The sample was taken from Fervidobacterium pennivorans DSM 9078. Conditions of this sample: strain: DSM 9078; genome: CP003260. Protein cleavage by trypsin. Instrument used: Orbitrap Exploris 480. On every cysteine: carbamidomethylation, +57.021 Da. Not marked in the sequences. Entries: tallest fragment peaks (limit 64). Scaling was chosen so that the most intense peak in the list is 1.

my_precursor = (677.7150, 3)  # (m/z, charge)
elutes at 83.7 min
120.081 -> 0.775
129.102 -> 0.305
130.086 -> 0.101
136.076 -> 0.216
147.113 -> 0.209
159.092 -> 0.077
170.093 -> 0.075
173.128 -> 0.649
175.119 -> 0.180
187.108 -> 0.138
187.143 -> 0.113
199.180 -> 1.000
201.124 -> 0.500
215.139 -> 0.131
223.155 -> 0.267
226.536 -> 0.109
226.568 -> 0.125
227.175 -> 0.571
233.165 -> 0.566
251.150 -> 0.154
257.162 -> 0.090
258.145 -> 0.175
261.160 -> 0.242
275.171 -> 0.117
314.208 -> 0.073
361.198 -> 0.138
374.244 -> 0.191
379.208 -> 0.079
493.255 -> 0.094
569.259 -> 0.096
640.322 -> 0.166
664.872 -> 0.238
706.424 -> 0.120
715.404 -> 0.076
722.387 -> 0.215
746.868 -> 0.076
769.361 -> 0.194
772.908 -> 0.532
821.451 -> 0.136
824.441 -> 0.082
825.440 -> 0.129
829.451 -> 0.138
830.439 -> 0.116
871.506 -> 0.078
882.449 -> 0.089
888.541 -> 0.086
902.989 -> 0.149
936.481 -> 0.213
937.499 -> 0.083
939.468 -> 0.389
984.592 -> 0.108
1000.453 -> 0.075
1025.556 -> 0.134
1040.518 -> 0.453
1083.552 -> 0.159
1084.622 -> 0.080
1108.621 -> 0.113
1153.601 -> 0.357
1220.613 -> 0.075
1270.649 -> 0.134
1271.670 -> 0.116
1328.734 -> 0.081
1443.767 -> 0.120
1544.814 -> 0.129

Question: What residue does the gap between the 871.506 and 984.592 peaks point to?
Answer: The match is leucine or isoleucine (L/I): gap 113.086, residue mass 113.084.

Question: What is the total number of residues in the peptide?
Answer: Residue count: 18.

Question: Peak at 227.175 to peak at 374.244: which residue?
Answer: A residue mass of 147.068, that of phenylalanine (F), matches the observed gap of 147.069.

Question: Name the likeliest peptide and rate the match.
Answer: LIFITDGGMVIRPTLEQK (confidence 99%)

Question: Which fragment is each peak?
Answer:
199.180	a2
120.081	immonium F
227.175	b2
772.908	y14^2
129.102	y1-H2O
664.872	y12^2
722.387	y13^2
147.113	y1
374.244	b3
258.145	y2-NH3
902.989	y16^2
829.451	y15^2
1544.814	y14
1443.767	y13
275.171	y2
984.592	y8
130.086	y1-NH3
257.162	y2-H2O
1328.734	y12
871.506	y7
715.404	y6